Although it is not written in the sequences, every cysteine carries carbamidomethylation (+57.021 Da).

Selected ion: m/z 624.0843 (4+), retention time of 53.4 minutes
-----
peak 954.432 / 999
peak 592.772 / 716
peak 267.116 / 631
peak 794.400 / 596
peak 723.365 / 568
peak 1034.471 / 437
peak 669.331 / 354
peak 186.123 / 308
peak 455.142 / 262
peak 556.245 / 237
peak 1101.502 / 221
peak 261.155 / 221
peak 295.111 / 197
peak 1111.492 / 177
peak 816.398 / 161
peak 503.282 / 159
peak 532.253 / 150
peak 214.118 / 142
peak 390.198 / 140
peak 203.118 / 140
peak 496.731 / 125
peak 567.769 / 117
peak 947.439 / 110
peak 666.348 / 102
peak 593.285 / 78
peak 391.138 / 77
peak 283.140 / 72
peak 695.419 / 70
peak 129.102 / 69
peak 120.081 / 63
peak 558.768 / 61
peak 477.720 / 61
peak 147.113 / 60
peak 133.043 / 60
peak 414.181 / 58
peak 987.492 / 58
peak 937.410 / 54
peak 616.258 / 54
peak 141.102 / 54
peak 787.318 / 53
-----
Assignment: GNHLLVHEESSINTPAVGAAHVIK
How sure: 0.60
Competing matches: n/a
Neutral mass: 2492.308 Da
Peak identities:
593.285: b11-H2O^2
695.419: y7
129.102: y1-H2O
558.768: b10^2
147.113: y1
Probably co-isolated: NVSMFPGNPER, 2+, precursor 624.30. Ions: b2 214.118, y6 669.331, y7 816.398, y8 947.439, y9 1034.471

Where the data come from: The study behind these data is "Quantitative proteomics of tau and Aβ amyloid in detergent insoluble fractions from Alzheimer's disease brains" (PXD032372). Derived from Homo sapiens. Conditions of this sample: material: frontal cortex; clinical group: Alzheimer's disease. The enzyme used for digestion was trypsin. MS2 spectra: HCD, acquired on Orbitrap Eclipse.